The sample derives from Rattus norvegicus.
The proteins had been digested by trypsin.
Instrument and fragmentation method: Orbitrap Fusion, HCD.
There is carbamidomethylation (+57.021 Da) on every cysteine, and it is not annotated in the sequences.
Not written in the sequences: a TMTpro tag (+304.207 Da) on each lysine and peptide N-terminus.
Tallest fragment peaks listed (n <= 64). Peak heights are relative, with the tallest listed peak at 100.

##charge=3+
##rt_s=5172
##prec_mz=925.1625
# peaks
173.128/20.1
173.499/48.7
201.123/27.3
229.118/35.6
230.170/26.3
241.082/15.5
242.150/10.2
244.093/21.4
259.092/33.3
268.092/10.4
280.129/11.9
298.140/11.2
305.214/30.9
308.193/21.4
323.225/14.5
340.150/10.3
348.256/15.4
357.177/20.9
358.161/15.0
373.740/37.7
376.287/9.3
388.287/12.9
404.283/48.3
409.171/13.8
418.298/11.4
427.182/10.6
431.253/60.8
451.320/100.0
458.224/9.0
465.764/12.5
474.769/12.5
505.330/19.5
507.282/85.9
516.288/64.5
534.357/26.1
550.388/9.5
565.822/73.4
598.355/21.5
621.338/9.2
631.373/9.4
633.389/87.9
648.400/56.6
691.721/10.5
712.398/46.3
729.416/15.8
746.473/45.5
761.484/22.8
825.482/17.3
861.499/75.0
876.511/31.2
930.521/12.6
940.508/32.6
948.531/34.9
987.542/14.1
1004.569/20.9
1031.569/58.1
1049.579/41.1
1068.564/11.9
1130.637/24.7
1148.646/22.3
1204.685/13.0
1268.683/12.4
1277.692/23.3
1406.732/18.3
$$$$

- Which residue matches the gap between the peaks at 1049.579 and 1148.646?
  A gap of 99.067 fits valine (V), residue mass 99.068.

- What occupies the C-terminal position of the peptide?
  It is lysine (K).

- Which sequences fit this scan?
  VTQLDSTVEEVSLQDINM(ox)K
Estimated confidence: 99%

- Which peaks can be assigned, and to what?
  173.128	int TV-28
201.123	int TV
229.118	int LD
241.082	int EE-18
242.150	int QL
244.093	int QD
259.092	int EE
305.214	cleaved tag
340.150	int VEE-18
357.177	int QLD
358.161	int VEE
376.287	a1
404.283	b1
451.320	y1
458.224	int TQLD
505.330	b2
534.357	y2-64
598.355	y2
633.389	b3
648.400	y3-64
712.398	y3
746.473	b4
761.484	y4-64
825.482	y4
861.499	b5
876.511	y5-64
930.521	b6-18
940.508	y5
948.531	b6
1004.569	y6-64
1031.569	b7-18
1049.579	b7
1068.564	y6
1130.637	b8-18
1148.646	b8
1204.685	y8-64
1268.683	y8
1277.692	b9
1406.732	b10